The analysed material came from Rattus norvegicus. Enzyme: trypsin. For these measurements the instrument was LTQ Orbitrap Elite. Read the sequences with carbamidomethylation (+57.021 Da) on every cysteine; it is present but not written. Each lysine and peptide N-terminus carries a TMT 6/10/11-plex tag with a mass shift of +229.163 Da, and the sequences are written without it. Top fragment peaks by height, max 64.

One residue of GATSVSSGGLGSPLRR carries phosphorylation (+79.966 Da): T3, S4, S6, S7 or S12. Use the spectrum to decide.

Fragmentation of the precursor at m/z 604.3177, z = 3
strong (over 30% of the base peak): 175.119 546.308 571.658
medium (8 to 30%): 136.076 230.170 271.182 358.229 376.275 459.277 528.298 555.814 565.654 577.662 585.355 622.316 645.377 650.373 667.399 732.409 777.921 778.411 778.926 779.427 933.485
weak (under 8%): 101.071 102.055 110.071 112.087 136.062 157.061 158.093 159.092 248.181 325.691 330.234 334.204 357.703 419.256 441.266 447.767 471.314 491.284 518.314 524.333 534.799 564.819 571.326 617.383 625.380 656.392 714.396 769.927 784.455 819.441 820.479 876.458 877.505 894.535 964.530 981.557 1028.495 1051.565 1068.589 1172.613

So it is S12: GATSVSSGGLGS(ph)PLRR. When tested against b(7) at 819.441, b(8) at 876.458 and b(9) at 933.485, the placement at S12 holds and the placement at S7 does not. Agreement with b(6) at 732.409, b(7) at 819.441 and b(9) at 933.485 is found for S12 but not for S6. On the basis of b(4) at 546.308, b(5) at 645.377 and b(9) at 933.485, the site that fits is S12, not S4.

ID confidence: firm, 99%
Peak annotations: 175.119 = y(1), 271.182 = y(4)(2+), 358.229 = b(2), 459.277 = b(3), 546.308 = b(4), 645.377 = b(5), 732.409 = b(6), 819.441 = b(7), 876.458 = b(8), 933.485 = b(9), 158.093 = y(1)-17, 524.333 = y(4)-17, 667.399 = y(6)-98, 334.204 = y(6)-98(2+), 419.256 = y(8)-98(2+), 894.535 = y(9)-98, 447.767 = y(9)-98(2+), 981.557 = y(10)-98, 491.284 = y(10)-98(2+), 1068.589 = y(11)-98, 534.799 = y(11)-98(2+), 441.266 = b(3)-18, 528.298 = b(4)-18, 714.396 = b(6)-18, 1172.613 = b(12)-98, 769.927 = b(15)-98(2+), 330.234 = a(2), 518.314 = a(4), 617.383 = a(5), 571.658 = precursor-98(3+), 112.087 = imm(R-17), 230.170 = cleaved tag